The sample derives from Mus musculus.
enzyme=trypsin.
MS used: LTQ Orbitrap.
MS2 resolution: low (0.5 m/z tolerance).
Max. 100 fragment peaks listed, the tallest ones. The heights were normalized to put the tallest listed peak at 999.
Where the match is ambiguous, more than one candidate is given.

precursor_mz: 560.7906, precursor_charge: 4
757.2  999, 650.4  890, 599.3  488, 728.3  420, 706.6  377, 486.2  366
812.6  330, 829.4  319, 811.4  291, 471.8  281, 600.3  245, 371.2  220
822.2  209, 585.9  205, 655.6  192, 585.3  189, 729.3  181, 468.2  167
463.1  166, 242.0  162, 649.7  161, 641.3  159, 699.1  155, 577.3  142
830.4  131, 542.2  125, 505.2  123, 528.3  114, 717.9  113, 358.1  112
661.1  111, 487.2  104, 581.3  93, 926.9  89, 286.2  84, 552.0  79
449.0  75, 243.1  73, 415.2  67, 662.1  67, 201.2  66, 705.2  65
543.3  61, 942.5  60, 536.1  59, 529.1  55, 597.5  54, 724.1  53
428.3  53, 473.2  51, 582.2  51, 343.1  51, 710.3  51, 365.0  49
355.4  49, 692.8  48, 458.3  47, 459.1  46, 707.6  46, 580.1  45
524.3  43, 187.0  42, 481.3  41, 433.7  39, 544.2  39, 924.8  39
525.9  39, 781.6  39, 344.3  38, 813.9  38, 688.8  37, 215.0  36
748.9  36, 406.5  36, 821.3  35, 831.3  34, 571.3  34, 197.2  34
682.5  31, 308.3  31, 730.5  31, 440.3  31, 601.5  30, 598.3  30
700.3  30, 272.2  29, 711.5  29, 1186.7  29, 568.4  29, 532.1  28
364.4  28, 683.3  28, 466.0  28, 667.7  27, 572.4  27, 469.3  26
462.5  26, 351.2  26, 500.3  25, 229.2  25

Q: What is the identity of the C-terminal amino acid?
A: Lysine, written K.

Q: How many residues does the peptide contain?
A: Its length is 20 residues.

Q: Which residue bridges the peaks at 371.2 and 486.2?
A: Gap: 115.0 | Match: aspartate (D) | Residue mass: 115.0

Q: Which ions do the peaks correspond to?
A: y(9)^2 528.3, y(10)^2 585.3, y(12)^2 706.6, y(13)^2 757.2, y(13)^3 505.2, b(4) 371.2, b(5) 486.2, b(6) 599.3, b(7) 728.3, b(8) 829.4, y(4)-H2O 481.3, y(14)-H2O^2 812.6, b(5)-H2O 468.2, b(6)-H2O 581.3, b(7)-H2O 710.3, b(8)-H2O 811.4, y(8)^2 or b(9)^2 471.8, y(11)^2 or b(12)^2 649.7, b(5)-H2O isotope 469.3, b(5) isotope 487.2, b(6) isotope 600.3, b(7)-H2O isotope 711.5, b(7) isotope 729.3, b(8) isotope 830.4

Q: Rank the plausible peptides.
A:
  AGIEDIETLENLSLDQHSKK, secure, 99%

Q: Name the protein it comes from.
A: PDZ domain-containing protein 8 (Pdzd8, B9EJ80), residues 1089 to 1108.

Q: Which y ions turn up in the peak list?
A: y9, y10, y12 and y13.